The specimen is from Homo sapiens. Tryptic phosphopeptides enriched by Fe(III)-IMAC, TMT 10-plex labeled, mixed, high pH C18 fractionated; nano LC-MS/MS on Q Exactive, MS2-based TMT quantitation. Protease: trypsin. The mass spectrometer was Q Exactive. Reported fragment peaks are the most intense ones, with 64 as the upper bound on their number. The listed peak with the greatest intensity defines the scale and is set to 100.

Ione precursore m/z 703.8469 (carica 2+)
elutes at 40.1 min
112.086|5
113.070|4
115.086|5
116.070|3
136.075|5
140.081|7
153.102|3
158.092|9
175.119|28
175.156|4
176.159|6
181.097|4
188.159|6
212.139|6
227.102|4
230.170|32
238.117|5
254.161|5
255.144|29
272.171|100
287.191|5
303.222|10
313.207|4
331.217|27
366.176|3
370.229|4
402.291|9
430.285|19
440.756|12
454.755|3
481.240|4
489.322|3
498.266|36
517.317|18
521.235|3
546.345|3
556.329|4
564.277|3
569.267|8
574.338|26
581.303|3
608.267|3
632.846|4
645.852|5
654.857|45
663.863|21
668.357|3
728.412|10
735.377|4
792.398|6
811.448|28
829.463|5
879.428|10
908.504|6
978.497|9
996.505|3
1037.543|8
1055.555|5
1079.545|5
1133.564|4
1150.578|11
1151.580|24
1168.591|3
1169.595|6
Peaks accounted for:
272.171 y2
654.857 precursor-98^2+
498.266 y4
230.170 cleaved tag
255.144 y2-17
175.119 y1
811.448 b7-98
331.217 b1
574.338 b4
430.285 b2
517.317 b3
303.222 a1
728.412 b6
879.428 y9-98
978.497 y10-98
158.092 y1-17
402.291 a2
1037.543 b9-98
908.504 b8-98
792.398 y8-98
112.086 R-17 immonium
254.161 y2-18
735.377 y7-98
556.329 b4-18
227.102 PE internal
481.240 y4-17
581.303 y5-98
489.322 a3
546.345 a4
Leading candidate: [+229.1629]-TVSGPGT[+79.9663]PEPR (confidence 99%)
Modifications: a TMT 6/10/11-plex tag on the N-terminus and phosphorylation on T7
Error: -0.9 ppm
Intensity explained: 71%
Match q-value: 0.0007
From protein: Protein unc-45 homolog A (UNC45A, Q9H3U1)
Residues: 2-12
Protein's organism: Homo sapiens
Precursor neutral mass: 1405.679 Da